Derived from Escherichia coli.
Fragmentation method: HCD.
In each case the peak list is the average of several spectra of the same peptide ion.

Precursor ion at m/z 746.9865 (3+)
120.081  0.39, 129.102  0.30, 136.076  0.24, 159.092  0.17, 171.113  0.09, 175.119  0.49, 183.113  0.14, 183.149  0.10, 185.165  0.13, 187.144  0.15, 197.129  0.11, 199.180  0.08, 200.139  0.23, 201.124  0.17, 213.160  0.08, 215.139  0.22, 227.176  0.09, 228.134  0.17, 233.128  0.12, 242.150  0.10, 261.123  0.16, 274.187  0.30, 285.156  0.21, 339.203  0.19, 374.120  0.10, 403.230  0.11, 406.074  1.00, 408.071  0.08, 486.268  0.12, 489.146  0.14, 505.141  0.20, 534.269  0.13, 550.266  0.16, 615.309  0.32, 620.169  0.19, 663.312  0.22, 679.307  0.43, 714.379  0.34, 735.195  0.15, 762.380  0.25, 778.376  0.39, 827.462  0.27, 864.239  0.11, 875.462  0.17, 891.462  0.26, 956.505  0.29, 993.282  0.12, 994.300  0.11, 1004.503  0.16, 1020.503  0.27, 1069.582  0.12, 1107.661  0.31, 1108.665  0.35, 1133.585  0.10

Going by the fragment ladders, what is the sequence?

Converting the precursor at m/z 746.9865 (3+) to neutral mass gives 2237.938 Da.

Start at 19.018 (water plus a proton) and follow the y series from the C-terminus:
y1 175.119: +156.101 = R
y2 274.187: +99.068 = V
y3 403.230: +129.043 = E
y4 550.266: +147.036 = M(+15.99)
y5 679.307: +129.041 = E
y6 778.376: +99.069 = V
y7 891.462: +113.086 = L/I
y8 1020.503: +129.041 = E
y9 1133.585: +113.082 = L/I
MH+ - last y ion: 1105.36 = a gap that this step does not resolve

b series | from N-terminus | start H+ (1.007):
b? 406.074: +405.067 = a gap that this step does not resolve
b? 505.141: +99.067 = V
b? 620.169: +115.028 = D
b? 735.195: +115.026 = D
b? 864.239: +129.044 = E
b? 993.282: +129.043 = E

The complement of y 1133.585 lies 113.09 from b 993.282: L/I

The steps fix [405.067 Da]VDDEELLELVEM(ox)EVR, where a mass stands for residues that they leave open. Read L as L or I.

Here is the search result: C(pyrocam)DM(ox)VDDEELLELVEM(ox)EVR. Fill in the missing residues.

The gap of 405.067 is C(pyrocam)DM(ox), calculated 405.066.
Total: 2237.938 Da calculated, 2237.938 Da from the precursor.

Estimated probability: 99%
Marked peaks: 406.074 = b3, 175.119 = y1, 679.307 = y5, 778.376 = y6, 714.379 = y6-64, 615.309 = y5-64, 274.187 = y2, 956.505 = y8-64, 1020.503 = y8, 827.462 = y7-64, 891.462 = y7, 505.141 = b4, 620.169 = b5, 550.266 = y4, 735.195 = b6, 489.146 = int(DDEE), 185.165 = int(LV-28), 486.268 = y4-64, 1069.582 = y9-64, 993.282 = b8, 994.300 = b8 M+1, 403.230 = y3, 864.239 = b7, 1133.585 = y9, 374.120 = int(DEE), 227.176 = int(LL), 213.160 = int(LV), 199.180 = int(LL-28)